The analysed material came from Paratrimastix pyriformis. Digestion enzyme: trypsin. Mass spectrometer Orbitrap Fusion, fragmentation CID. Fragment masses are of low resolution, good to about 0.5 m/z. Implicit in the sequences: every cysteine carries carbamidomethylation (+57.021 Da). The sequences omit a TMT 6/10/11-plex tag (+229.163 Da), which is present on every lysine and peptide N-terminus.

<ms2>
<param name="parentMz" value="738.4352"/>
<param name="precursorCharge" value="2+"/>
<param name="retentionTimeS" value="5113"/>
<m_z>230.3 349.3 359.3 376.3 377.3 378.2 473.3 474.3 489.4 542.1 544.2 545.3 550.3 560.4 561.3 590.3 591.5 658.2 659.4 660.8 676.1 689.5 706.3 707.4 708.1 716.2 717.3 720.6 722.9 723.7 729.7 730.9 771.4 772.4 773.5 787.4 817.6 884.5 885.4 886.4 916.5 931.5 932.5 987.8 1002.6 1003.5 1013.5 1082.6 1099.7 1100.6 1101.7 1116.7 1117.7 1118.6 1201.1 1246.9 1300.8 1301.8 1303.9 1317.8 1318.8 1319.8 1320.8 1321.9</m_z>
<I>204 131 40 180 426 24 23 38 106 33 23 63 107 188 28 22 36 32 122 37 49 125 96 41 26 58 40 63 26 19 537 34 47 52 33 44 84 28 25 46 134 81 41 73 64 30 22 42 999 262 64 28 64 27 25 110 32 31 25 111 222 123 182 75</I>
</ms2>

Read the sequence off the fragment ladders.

From precursor m/z 738.4352 and charge 2+, the neutral mass comes to 1474.856 Da.

Reading the y ions from the C-terminus, with water plus a proton (19.018) as the start:
y1 376.3: +357.3 = K(+229.16)
y2 489.4: +113.1 = L/I
y3 560.4: +71.0 = A
y4 689.5: +129.1 = E
y5 817.6: +128.1 = Q
y6 931.5: +113.9 = N
y7 1002.6: +71.1 = A
y8 1099.7: +97.1 = P
Subtract the last y ion from the whole peptide (MH+): 376.2 = F with the terminal +229.16

b series | from N-terminus | start H+ (1.007):
b1 377.3: +376.3 = F with the terminal +229.16
b2 474.3: +97.0 = P
b3 545.3: +71.0 = A
b4 659.4: +114.1 = N
b5 787.4: +128.0 = Q
b6 916.5: +129.1 = E
b8 1100.6: +184.1 = maybe A + L/I, or P + S; order not shown
Going from the last b ion to the whole peptide (MH+ minus water): 357.3 = K(+229.16)

Peptide matched to the spectrum: FPANQEALK, computed mass 1474.855 Da. Caveat: nothing in these steps tells L from I.

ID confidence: 0.99
Annotated peaks: 349.3: a1; 359.3: y1-NH3; 376.3: y1; 377.3: b1; 378.2: b1 13C; 474.3: b2; 489.4: y2; 545.3: b3; 550.3: y8^2; 560.4: y3; 561.3: y3 13C; 659.4: b4; 689.5: y4; 729.7: precursor-H2O^2; 787.4: b5; 817.6: y5; 916.5: b6; 931.5: y6; 932.5: y6 13C; 1002.6: y7; 1003.5: y7 13C; 1099.7: y8; 1100.6: b8; 1101.7: b8 13C